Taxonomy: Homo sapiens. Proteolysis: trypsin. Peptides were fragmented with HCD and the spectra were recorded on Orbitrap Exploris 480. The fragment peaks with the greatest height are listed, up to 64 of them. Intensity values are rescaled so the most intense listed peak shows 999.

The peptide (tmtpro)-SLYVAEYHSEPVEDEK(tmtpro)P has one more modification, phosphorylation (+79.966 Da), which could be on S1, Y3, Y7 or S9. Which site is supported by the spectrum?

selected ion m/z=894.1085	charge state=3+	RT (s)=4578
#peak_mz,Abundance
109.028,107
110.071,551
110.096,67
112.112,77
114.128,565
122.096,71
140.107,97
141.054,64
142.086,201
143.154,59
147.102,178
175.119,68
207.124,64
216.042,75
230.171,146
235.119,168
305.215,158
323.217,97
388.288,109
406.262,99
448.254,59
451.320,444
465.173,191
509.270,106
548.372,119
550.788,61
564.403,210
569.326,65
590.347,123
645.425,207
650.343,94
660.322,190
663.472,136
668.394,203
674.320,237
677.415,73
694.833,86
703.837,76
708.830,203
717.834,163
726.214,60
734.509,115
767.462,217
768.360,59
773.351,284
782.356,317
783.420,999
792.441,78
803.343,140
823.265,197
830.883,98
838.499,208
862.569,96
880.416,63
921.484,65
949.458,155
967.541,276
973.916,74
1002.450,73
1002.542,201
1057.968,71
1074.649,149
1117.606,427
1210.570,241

The site is Y7, and the peptide is written (tmtpro)-SLYVAEY(ph)HSEPVEDEK(tmtpro)P. What is seen for b8++ at 674.320 and b7 at 1210.570 fits Y7 and does not fit S9. With the modification on Y7 there is a fit to b4 at 767.462, b5 at 838.499 and b6 at 967.541; with it on Y3 there is not. The ion evidence from b4 at 767.462, b5 at 838.499 and b6 at 967.541 matches a modified Y7 and not a modification on S1.

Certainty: 0.99
Annotated peaks:
548.37: y2
677.42: y3
792.44: y4
921.48: y5
1117.61: y7
668.39: b3
767.46: b4
838.50: b5
967.54: b6
1210.57: b7
674.32: b8++
717.83: b9++
782.36: b10++
830.88: b11++
880.42: b12++
1002.45: b14++
1002.54: y6-H2O
550.79: y7-NH3++
708.83: b9-H2O++
773.35: b10-H2O++
1057.97: b15-H2O++
110.07: imm H
216.04: imm Y(ph)
305.22: tag ion